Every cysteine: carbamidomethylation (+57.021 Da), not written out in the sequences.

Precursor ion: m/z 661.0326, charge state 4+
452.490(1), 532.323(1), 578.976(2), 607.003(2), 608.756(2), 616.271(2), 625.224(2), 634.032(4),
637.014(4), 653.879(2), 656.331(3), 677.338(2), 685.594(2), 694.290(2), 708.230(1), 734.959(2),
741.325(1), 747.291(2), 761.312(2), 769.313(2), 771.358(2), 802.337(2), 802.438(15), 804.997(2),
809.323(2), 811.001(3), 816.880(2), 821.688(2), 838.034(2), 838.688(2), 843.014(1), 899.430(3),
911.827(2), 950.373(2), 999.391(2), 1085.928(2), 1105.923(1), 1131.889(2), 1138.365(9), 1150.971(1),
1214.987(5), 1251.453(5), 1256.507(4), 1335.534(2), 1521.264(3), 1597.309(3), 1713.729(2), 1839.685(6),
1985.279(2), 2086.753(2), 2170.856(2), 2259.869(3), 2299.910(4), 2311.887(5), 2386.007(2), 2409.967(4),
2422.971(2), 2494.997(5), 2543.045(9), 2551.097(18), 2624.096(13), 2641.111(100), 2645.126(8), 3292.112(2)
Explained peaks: 747.291 b12++ | 771.358 y13++ | 802.438 y7 | 911.827 b15-NH3++ | 1085.928 y18++ | 1713.729 y15 | 1839.685 b15 | 2170.856 y18 | 2299.910 y19 | 2409.967 y20-H2O | 2494.997 b21 | 2641.111 p
Best hit: VNKECCHGDLLECADDRAELAK + a calcium ion in place of two protons (+37.947 Da) (site open) (low)

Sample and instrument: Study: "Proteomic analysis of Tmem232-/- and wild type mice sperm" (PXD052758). The sample was sourced from Mus musculus. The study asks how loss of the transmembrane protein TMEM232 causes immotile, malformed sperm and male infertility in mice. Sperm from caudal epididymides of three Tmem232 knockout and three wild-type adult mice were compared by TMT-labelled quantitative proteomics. The sample: material: sperm from caudal epididymis; time: 8 weeks old; multiplexed genotypes: Tmem232 knockout and wild type. The digesting enzyme was trypsin. Which instrument? timsTOF Pro. Multiply charged fragments may be listed at their singly charged m/z, since the data were charge-deconvoluted.